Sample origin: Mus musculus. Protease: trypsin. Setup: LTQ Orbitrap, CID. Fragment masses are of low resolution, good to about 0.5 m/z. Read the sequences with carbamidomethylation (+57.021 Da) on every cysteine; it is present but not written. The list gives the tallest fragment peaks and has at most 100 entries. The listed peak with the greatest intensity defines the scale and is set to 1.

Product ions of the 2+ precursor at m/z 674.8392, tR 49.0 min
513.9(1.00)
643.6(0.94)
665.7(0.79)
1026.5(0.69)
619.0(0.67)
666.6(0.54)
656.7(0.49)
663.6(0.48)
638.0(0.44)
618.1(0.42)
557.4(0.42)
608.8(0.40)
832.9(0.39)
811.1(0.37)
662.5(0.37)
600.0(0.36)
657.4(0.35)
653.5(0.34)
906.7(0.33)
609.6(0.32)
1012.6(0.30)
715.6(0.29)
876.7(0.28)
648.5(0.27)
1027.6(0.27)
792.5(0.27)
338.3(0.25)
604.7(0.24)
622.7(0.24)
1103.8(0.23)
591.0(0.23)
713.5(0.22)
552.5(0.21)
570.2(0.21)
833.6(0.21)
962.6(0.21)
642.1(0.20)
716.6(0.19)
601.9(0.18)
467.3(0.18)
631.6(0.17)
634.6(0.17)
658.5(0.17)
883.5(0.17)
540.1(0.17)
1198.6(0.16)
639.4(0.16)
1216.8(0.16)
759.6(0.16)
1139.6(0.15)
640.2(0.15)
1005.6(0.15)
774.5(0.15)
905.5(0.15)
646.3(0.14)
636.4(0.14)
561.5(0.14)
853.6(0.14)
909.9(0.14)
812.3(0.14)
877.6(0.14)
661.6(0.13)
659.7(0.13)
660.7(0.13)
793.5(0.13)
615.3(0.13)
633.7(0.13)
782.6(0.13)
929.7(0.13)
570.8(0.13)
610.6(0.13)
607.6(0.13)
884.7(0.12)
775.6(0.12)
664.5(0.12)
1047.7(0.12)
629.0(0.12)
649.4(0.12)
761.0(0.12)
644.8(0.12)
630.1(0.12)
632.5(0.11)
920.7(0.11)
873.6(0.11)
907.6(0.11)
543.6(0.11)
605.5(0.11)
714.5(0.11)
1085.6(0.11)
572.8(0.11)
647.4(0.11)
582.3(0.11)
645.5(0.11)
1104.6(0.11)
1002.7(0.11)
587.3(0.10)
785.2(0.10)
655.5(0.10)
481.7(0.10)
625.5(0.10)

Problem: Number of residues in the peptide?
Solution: 11 residues long.

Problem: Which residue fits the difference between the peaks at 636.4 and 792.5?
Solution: Here the gap is 156.1, a match for arginine (R) with its residue mass of 156.1.

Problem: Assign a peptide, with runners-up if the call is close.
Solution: EDVEYRPLTLN, 99%

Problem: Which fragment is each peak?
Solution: y5 (557.4); y6 (713.5); y8 (1005.6); b5 (636.4); b6 (792.5); b9-H2O (1085.6); b10-H2O (1198.6); precursor-H2O++ (665.7); y6 isotope (714.5); b6 isotope (793.5)

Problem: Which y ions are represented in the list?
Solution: y5, y6 and y8.

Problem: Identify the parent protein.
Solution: Plexin-B1 (Plxnb1, Q8CJH3), residues 1726 to 1736.

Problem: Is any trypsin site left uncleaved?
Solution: None.